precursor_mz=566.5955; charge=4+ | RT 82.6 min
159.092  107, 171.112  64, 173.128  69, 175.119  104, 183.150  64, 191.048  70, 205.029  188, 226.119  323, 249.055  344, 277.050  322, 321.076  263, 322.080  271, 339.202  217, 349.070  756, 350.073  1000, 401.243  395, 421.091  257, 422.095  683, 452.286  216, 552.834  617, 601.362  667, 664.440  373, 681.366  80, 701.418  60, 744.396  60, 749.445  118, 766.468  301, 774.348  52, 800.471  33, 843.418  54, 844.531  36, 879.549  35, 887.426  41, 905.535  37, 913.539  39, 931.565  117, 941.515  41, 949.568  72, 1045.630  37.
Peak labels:
175.119 → y1 +R
766.468 → y7
879.549 → y8 +I
552.834 → y10^2 +PQ
601.362 → y11^2 +P
401.243 → y11^3
701.418 → y13^2 +SL
800.471 → y15^2 +PT
664.440 → b6
949.568 → b9 +PTS
749.445 → y7-17
844.531 → b8-18
931.565 → b9-18
1045.630 → b10-17
226.119 → int. PAG
339.202 → int. PLQ
452.286 → int. PLQL
Top candidate: VPLQLIPTSLPPQIPAGLRPR, probability 0.90
Chemical formula: C105H179N29O26
Error: -2.1 ppm
Explained intensity: 43%
Bond coverage: 8 of 20
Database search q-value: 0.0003
Source protein: DNA-directed RNA polymerase I subunit RPA34 (Polr1g, Q76KJ5)
Position in protein: 129-149
Organism: Mus musculus
Neutral mass: 2262.353 Da

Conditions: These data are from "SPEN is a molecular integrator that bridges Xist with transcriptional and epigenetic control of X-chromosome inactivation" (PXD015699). The material is from Mus musculus. Digestion was done with trypsin. The spectra come from Q Exactive HF-X, and fragmentation was by HCD.